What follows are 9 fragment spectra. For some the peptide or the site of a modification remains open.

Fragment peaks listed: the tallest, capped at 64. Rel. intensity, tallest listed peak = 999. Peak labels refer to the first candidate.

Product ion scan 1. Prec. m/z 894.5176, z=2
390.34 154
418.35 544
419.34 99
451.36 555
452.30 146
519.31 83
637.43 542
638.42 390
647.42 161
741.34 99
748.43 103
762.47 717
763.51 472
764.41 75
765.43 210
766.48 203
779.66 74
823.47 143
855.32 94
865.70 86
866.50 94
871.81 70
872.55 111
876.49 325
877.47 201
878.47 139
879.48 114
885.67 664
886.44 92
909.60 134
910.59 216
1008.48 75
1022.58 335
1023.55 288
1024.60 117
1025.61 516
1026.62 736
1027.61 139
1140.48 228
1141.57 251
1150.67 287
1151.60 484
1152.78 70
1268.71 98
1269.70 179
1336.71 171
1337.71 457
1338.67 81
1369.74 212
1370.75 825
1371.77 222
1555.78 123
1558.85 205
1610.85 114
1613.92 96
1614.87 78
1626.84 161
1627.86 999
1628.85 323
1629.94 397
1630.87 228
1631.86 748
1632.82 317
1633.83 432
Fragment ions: 451.36 -> y1 +K[+304.2071], 637.43 -> y3 +GE, 765.43 -> y4 +Q, 1025.61 -> y6 +FL, 1268.71 -> y8 +QD, 1369.74 -> y9 +T, 418.35 -> b1 +[+304.2071]-I, 519.31 -> b2 +T, 647.42 -> b3 +Q, 762.47 -> b4 +D, 909.60 -> b5 +F, 1022.58 -> b6 +L, 1150.67 -> b7 +Q, 1336.71 -> b9 +GE, 748.43 -> y4-NH3, 1008.48 -> y6-NH3, 390.34 -> a1, 419.34 -> b1 M+1, 452.30 -> y1 M+1
Proposed peptides:
1. [+304.2071]-ITQDFLQGEK[+304.2071] isolated at M+1 (confidence 99%)
Monoisotopic mass: 1786.0122 Da
Bond coverage: 8 of 9

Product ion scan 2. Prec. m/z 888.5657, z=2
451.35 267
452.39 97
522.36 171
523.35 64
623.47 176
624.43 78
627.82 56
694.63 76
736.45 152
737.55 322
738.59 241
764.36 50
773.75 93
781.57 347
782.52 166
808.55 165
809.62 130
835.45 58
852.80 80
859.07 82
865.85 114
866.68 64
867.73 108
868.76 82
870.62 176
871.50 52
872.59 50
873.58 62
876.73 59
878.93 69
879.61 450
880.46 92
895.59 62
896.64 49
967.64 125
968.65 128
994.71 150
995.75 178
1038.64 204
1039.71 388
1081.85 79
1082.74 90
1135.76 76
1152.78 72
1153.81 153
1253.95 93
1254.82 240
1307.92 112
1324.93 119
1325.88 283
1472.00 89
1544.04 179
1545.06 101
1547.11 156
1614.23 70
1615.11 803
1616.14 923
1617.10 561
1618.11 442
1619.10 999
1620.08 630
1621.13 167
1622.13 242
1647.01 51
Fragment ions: 451.35 -> y1 +K[+304.2071], 522.36 -> y2 +A, 623.47 -> y3 +T, 694.63 -> y4 +A, 781.57 -> y5 +S, 967.64 -> y7 +SV, 1038.64 -> y8 +A, 737.55 -> b1 +[+304.2071]-K[+304.2071], 808.55 -> b2 +A, 895.59 -> b3 +S, 994.71 -> b4 +V, 1081.85 -> b5 +S, 1152.78 -> b6 +A, 1324.93 -> b8 +TA, 764.36 -> y5-NH3, 1135.76 -> b6-NH3, 867.73 -> a3, 452.39 -> y1 M+1, 523.35 -> y2 M+1, 624.43 -> y3 M+1, 782.52 -> y5 M+1
Proposed peptides:
1. [+304.2071]-K[+304.2071]ASVSATAK[+304.2071] isolated at M+1 (confidence 99%)
Monoisotopic mass: 1774.1134 Da
Bond coverage: 8 of 8

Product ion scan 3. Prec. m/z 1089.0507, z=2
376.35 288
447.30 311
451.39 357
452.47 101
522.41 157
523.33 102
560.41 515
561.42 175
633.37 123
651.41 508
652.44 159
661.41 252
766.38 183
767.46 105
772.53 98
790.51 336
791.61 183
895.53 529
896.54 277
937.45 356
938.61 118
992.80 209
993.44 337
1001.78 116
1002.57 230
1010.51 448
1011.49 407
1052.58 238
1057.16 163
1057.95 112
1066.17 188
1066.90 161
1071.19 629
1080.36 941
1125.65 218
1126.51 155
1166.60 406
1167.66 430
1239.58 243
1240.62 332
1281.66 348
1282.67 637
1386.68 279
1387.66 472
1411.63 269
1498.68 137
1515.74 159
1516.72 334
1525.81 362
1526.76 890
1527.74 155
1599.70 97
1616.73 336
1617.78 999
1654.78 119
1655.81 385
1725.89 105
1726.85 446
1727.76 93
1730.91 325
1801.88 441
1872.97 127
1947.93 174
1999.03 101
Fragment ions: 451.39 -> y1 +K[+304.2071], 522.41 -> y2 +A, 651.41 -> y3 +E, 766.38 -> y4 +D, 895.53 -> y5 +E, 1010.51 -> y6 +D, 1125.65 -> y7 +D, 1240.62 -> y8 +N[+0.9840], 1387.66 -> y9 +F, 1516.72 -> y10 +E, 1617.78 -> y11 +T, 1730.91 -> y12 +I, 1801.88 -> y13 +A, 376.35 -> b1 +[+304.2071]-A, 447.30 -> b2 +A, 560.41 -> b3 +I, 661.41 -> b4 +T, 790.51 -> b5 +E, 937.45 -> b6 +F, 1052.58 -> b7 +N[+0.9840], 1167.66 -> b8 +D, 1282.67 -> b9 +D, 1411.63 -> b10 +E, 1526.76 -> b11 +D, 1655.81 -> b12 +E, 1726.85 -> b13 +A, 1498.68 -> y10-H2O, 1599.70 -> y11-H2O, 772.53 -> b5-H2O, 633.37 -> y3-H2O or a4, 1080.36 -> precursor-H2O(2+), 452.47 -> y1 M+1, 561.42 -> b3 M+1, 652.44 -> y3 M+1, 767.46 -> y4 M+1, 791.61 -> b5 M+1, 896.54 -> y5 M+1, 938.61 -> b6 M+1, 1126.51 -> y7 M+1, 1527.74 -> b11 M+1, 1727.76 -> b13 M+1
Proposed peptides:
1. [+304.2071]-AAITEFN[+0.9840]DDEDEAK[+304.2071] (confidence 80%)
2. [+304.2071]-AAITEFNDDEDEAK[+304.2071] isolated at M+1 (confidence 5%)
A deamidated peptide is hard to tell from a heavier isotope of the unmodified one.

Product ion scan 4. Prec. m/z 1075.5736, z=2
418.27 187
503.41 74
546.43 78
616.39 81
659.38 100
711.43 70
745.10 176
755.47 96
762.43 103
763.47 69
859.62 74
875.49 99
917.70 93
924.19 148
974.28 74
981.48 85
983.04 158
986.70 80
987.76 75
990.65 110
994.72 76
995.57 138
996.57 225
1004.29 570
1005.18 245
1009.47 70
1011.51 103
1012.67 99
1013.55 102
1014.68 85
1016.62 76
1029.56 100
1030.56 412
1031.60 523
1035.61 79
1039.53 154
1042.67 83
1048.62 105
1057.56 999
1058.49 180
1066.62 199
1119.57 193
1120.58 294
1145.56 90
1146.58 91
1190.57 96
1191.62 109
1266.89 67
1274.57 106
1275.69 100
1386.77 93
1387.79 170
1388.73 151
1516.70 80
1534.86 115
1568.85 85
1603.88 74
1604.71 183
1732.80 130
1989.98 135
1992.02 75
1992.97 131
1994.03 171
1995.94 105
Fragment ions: 503.41 -> y4, 1030.56 -> y9, 1145.56 -> y10 +D, 1274.57 -> y11 +E, 1603.88 -> y14 +SEL, 418.27 -> b1 +[+304.2071]-I, 546.43 -> b2 +Q, 762.43 -> b4 +SE, 875.49 -> b5 +L, 1004.29 -> b6 +E, 1119.57 -> b7 +D, 1190.57 -> b8 +A, 1013.55 -> y9-NH3, 986.70 -> b6-H2O, 1386.77 -> b10-H2O, 616.39 -> y5 or b3-NH3, 1387.79 -> y12 or b10-NH3, 1005.18 -> b6 M+1, 1275.69 -> y11 M+1
Proposed peptides:
1. [+304.2071]-IQSELEDATIELEAQR isolated at M+1 (confidence 98%)
Monoisotopic mass: 2148.1235 Da
Bond coverage: 8 of 15

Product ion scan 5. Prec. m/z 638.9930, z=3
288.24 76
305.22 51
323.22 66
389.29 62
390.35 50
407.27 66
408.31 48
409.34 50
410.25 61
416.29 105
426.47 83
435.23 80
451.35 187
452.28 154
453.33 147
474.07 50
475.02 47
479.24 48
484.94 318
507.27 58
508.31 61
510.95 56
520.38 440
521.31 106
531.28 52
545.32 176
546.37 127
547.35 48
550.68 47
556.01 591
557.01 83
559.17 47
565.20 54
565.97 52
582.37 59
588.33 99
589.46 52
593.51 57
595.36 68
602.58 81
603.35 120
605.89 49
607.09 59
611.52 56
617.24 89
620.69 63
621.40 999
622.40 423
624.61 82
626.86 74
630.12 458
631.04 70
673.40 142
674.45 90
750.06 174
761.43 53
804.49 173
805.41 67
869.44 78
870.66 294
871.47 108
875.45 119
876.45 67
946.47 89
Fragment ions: 288.24 -> y2 +LR, 416.29 -> y3 +Q, 545.32 -> y4 +E, 673.40 -> y5 +Q, 804.49 -> y6 +M, 875.45 -> y7 +A, 946.47 -> y8 +A, 869.44 -> b6, 484.94 -> b7(2+) +V, 520.38 -> b8(2+) +A, 556.01 -> b9(2+) +A, 621.40 -> b10(2+) +M, 750.06 -> b12(2+) +QE, 870.66 -> b14(2+) +QL, 805.41 -> y6 M+1, 876.45 -> y7 M+1
Proposed peptides:
1. [+304.2071]-GMSASMVAAMQEQLR isolated at M+1 (confidence 90%)
Monoisotopic mass: 1912.9494 Da
Bond coverage: 9 of 14

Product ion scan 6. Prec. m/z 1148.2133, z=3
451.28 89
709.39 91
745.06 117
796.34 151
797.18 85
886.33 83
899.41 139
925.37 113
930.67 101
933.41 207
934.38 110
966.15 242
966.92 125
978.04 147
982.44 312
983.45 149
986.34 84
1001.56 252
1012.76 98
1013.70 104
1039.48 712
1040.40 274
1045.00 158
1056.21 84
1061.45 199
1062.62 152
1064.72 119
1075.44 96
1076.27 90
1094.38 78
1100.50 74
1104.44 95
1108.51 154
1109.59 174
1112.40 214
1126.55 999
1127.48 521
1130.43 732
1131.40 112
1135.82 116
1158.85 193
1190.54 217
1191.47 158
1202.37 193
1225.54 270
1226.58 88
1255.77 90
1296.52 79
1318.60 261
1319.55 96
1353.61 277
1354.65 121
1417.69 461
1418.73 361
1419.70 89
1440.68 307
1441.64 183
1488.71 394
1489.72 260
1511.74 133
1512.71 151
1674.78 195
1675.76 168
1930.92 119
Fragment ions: 451.28 -> y1 +K[+304.2071], 796.34 -> y4 +DDD, 925.37 -> y5 +E, 982.44 -> y6 +G, 1039.48 -> y7 +G, 1126.55 -> y8 +S, 1225.54 -> y9 +V, 1296.52 -> y10 +A, 1353.61 -> y11 +G, 1440.68 -> y12 +S, 1511.74 -> y13 +A, 1012.76 -> y20(2+), 933.41 -> b8, 1061.45 -> b10 +GA, 1190.54 -> b11 +E, 1318.60 -> b13 +GA, 1417.69 -> b14 +V, 1488.71 -> b15 +A, 1674.78 -> b17 +GE, 930.67 -> b20(2+) +GGA, 1930.92 -> b21 +A, 966.15 -> b21(2+), 1001.56 -> b22(2+) +A, 1045.00 -> b23(2+) +S, 1158.85 -> b26(2+) +GAV, 1202.37 -> b27(2+) +S, 1108.51 -> y8-H2O, 1064.72 -> b24-H2O(2+), 797.18 -> y4 M+1, 934.38 -> b8 M+1, 983.45 -> y6 M+1, 1040.40 -> y7 M+1, 1127.48 -> y8 M+1, 1191.47 -> b11 M+1, 1354.65 -> y11 M+1, 1418.73 -> b14 M+1, 1441.64 -> y12 M+1, 1489.72 -> b15 M+1, 1512.71 -> y13 M+1, 1675.76 -> b17 M+1
Proposed peptides:
1. [+304.2071]-GAGADGAEGAEGAVAGEGGAAASGAVSGGEDDDK[+304.2071] isolated at M+1 (confidence 99%)
Monoisotopic mass: 3440.6061 Da
Bond coverage: 19 of 33

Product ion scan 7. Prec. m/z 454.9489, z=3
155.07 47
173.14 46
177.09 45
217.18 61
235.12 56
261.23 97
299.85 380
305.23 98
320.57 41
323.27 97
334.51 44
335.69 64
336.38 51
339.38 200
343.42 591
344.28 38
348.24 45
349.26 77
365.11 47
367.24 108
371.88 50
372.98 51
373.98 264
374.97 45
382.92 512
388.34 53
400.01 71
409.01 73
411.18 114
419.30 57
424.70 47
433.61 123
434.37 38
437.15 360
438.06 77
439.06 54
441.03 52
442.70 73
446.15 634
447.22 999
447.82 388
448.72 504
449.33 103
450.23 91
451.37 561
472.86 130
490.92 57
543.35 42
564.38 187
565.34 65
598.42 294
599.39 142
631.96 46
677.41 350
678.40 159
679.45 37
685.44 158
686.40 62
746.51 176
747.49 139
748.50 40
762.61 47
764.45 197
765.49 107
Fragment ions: 451.37 -> y1 +K[+304.2071], 598.42 -> y2 +F, 299.85 -> y2(2+), 685.44 -> y3 +S, 343.42 -> y3(2+), 564.38 -> b3 +[+304.2071]-TSA, 677.41 -> b4 +I, 339.38 -> b4(2+), 764.45 -> b5 +S, 382.92 -> b5(2+), 746.51 -> b5-H2O, 373.98 -> b5-H2O(2+), 447.22 -> b6-H2O(2+), 448.72 -> precursor-H2O(3+), 565.34 -> b3 M+1, 599.39 -> y2 M+1, 678.40 -> b4 M+1, 686.40 -> y3 M+1, 765.49 -> b5 M+1
Proposed peptides:
1. [+304.2071]-TSAISFK[+304.2071] isolated at M+1 (confidence 95%)
Monoisotopic mass: 1360.8211 Da
Bond coverage: 4 of 6

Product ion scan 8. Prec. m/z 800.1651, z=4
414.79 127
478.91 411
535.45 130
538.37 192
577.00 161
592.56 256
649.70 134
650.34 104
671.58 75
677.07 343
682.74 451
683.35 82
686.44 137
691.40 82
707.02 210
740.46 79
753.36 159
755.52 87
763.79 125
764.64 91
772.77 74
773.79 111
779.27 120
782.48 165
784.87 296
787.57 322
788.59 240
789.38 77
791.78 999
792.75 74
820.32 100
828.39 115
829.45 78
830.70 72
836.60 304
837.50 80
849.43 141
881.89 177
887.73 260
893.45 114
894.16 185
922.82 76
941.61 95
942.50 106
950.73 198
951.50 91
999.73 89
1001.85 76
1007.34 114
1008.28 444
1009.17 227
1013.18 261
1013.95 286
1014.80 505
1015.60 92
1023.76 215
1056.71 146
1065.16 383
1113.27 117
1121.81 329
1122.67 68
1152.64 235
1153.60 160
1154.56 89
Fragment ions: 538.37 -> y2 +SK[+304.2071], 740.46 -> y4 +SD, 1152.64 -> y8, 893.45 -> y11(2+) +NSK[+304.2071], 950.73 -> y12(2+) +N, 1065.16 -> y14(2+) +N[+0.9840]N, 1121.81 -> y15(2+) +L, 922.82 -> y20(3+), 691.40 -> b4, 828.39 -> b5 +H, 414.79 -> b5(2+), 478.91 -> b6(2+) +Q, 535.45 -> b7(2+) +L, 707.02 -> b10(2+) +N[+0.9840]NN, 763.79 -> b11(2+) +N, 1023.76 -> b13(2+) +SK[+304.2071], 682.74 -> b13(3+), 1014.80 -> b13-H2O(2+), 836.60 -> y10(2+) or y17(3+), 941.61 -> y6 or y12-H2O(2+), 829.45 -> b5 M+1, 1153.60 -> y8 M+1
Proposed peptides:
1. [+304.2071]-QGSNHQLN[+0.9840]NNNSK[+304.2071]PNSNSDSK[+304.2071] (confidence 45%)
2. [+304.2071]-QGSNHQLNN[+0.9840]NNSK[+304.2071]PNSNSDSK[+304.2071] (confidence 30%)
3. [+304.2071]-QGSNHQLNNN[+0.9840]NSK[+304.2071]PNSNSDSK[+304.2071] (confidence 10%)
The doubt is over which residue is modified.

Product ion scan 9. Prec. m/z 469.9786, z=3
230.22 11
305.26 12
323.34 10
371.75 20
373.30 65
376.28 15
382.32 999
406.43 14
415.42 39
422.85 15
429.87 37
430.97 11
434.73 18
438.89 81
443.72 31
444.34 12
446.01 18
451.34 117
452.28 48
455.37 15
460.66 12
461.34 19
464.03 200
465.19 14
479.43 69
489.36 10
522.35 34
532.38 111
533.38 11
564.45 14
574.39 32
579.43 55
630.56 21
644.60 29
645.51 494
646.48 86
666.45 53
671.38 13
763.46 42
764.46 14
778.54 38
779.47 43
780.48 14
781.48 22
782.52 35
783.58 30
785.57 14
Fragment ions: 451.34 -> y1 +K[+304.2071], 522.35 -> y2 +A, 579.43 -> y3 +G, 666.45 -> y4 +S, 763.46 -> y5 +P, 382.32 -> y5(2+), 438.89 -> y6(2+) +L, 532.38 -> b2 +VK[+304.2071], 645.51 -> b3 +L, 371.75 -> b4(2+) +P, 415.42 -> b5(2+) +S, 443.72 -> b6(2+) +G, 479.43 -> b7(2+) +A, 373.30 -> y5-H2O(2+), 429.87 -> y6-H2O(2+), 464.03 -> precursor-H2O(3+), 452.28 -> y1 M+1, 533.38 -> b2 M+1, 646.48 -> b3 M+1, 764.46 -> y5 M+1
Proposed peptides:
1. VK[+304.2071]LPSGAK[+304.2071] (confidence 99%)
Monoisotopic mass: 1406.9106 Da
Bond coverage: 6 of 7

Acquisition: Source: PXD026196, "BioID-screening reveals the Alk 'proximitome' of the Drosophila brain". Biological source: Drosophila melanogaster. The study maps proteins in proximity to the receptor tyrosine kinase Alk in the Drosophila larval brain by in vivo proximity labelling with BirA*, TurboID and miniTurbo fused to endogenous Alk via CRISPR/Cas9 knock-in. Biotinylated proteins were enriched on streptavidin and quantified by multiplexed TMTpro LC-MS/MS against control brains. Sample conditions: material: larval brain; extract: streptavidin pull-down of biotinylated proteins. Digestion was done with trypsin. Spectra were acquired by CID fragmentation; the instrument was Orbitrap Fusion Lumos. The fragment scans are low resolution (about ±0.5 m/z).